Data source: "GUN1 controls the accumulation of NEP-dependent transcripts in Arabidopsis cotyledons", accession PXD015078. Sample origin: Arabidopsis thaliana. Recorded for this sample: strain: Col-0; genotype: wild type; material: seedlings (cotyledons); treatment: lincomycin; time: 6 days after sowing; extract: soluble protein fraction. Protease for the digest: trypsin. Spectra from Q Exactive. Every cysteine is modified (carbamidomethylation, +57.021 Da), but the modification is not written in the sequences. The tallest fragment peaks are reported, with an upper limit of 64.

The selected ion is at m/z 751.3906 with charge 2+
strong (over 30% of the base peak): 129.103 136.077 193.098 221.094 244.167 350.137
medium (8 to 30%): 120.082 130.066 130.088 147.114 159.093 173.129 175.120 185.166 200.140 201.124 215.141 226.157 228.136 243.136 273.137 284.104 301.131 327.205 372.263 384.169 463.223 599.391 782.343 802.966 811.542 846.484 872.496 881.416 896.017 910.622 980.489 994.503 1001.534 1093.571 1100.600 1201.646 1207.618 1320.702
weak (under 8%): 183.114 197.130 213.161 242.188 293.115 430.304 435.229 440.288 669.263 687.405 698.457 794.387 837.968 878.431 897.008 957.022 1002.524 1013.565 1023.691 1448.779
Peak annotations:
y1 +K	147.114
y4 +LGI	430.304
y6 +EQ	687.405
y8 +NA	872.496
y9 +E	1001.534
y10 +V	1100.600
y11 +T	1201.646
b2 +NW	301.131
y1-H2O	129.103
y1-NH3	130.088
y2-H2O	242.188
b2-NH3	284.104
b3-H2O	384.169
a2	273.137
imm. W	159.093
Plausible peptides:
1. NWTVENAEQLGIK, probability 0.50
2. NWTVENAEQLGLK, probability 0.50
Leucine and isoleucine cannot be told apart here.